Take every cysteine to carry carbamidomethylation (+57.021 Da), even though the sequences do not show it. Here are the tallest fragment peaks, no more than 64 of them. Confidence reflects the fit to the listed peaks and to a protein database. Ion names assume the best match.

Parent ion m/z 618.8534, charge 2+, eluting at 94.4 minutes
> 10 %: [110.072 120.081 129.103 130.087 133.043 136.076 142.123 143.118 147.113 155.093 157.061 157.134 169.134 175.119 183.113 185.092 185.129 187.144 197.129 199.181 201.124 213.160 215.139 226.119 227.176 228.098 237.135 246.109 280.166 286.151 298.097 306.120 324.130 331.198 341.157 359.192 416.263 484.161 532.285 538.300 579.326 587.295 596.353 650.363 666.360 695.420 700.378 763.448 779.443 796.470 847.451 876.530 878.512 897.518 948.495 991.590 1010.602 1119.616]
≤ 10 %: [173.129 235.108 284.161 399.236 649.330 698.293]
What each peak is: 136.076 is immonium Y; 157.061 is b2-H2O; 175.119 is y1; 228.098 is b3-H2O; 246.109 is b3; 331.198 is a4; 359.192 is b4; 538.300 is y4; 649.330 is y5-NH3; 666.360 is y5; 779.443 is y6; 878.512 is y7; 991.590 is y8
Peptide: SSALVIQSYIR, very strong
Modified residues: none; Error: +3.9 ppm; Share of listed intensity explained: 30%; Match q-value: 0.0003; Protein match: Unconventional myosin-Ib (Myo1b, P46735); Order not fixed by the main ion series: S1-A3, S8-I10
Probable co-eluting peptide: TIADHCPDSACKQDLLAYLQR, 4+, precursor 619.55. Ions: 215.139 is b2; 416.263 is y3; 579.326 is y4; 650.363 is y5; 698.293 is b6; 763.448 is y6; 876.530 is y7; 1119.616 is y9

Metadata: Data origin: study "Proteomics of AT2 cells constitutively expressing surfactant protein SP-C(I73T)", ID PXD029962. Sample origin: Mus musculus. Conditions of this sample: strain: C57BL/6J; material: isolated lung alveolar type 2 cells; genotype: wild type (WT/CreERT). Digestion: trypsin. MS/MS on Q Exactive HF, fragmentation by HCD.